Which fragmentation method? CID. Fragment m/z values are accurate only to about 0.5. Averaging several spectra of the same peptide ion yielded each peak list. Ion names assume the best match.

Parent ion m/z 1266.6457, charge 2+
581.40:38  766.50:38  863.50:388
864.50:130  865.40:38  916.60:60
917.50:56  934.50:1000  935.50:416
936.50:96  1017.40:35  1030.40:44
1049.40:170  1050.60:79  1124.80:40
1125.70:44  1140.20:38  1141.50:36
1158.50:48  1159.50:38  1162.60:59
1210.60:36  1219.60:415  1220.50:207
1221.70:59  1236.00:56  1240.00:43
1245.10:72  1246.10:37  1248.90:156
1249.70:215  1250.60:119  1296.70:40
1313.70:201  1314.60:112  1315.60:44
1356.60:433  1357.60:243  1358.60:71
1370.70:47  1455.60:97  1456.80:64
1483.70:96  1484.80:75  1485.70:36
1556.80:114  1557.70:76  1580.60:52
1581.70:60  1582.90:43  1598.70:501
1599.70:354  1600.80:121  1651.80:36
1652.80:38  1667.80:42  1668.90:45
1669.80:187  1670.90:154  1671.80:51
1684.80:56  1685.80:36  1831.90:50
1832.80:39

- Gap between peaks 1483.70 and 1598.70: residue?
  Gap: 115.00 | Match: aspartate (D) | Residue mass: 115.03

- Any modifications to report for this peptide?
  Nope.

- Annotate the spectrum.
  y5+ 581.40
y7+ +GQ 766.50
y8+ +P 863.50
y9+ +A 934.50
y10+ +D 1049.40
y11+ +L 1162.60
y12+ +G 1219.60
y13+ +H 1356.60
y14+ +V 1455.60
y15+ +T 1556.80
y16+ +Q 1684.80
y17+ +F 1831.90
b12+ 1313.70
b13+ +G 1370.70
b14+ +L 1483.70
b15+ +D 1598.70
b16+ +A 1669.80
y16-NH3+ 1667.80
b11-H2O+ 1158.50
b12-NH3+ 1296.70
b15-NH3+ 1581.70
b16-H2O+ 1651.80
y8+ iso1 864.50
y9+ iso1 935.50
y10+ iso1 1050.60
y12+ iso1 1220.50
b12+ iso1 1314.60
y13+ iso1 1357.60
b14+ iso1 1484.80
y15+ iso1 1557.70
b15+ iso1 1599.70
y16-NH3+ iso1 1668.90
b16+ iso1 1670.90
y16+ iso1 1685.80
y17+ iso1 1832.80

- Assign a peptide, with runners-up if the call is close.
  #1 LGLTNTTFQTVHGLDAPGQFSTAR (prob. 0.99)

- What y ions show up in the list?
  y5, y7, y8, y9, y10, y11, y12, y13, y14, y15, y16 and y17.

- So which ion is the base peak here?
  Ion: y9+. m/z: 934.50. Corresponds to the last 9 residues (APGQFSTAR), charge 1+.

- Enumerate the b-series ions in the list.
  b12, b13, b14, b15 and b16.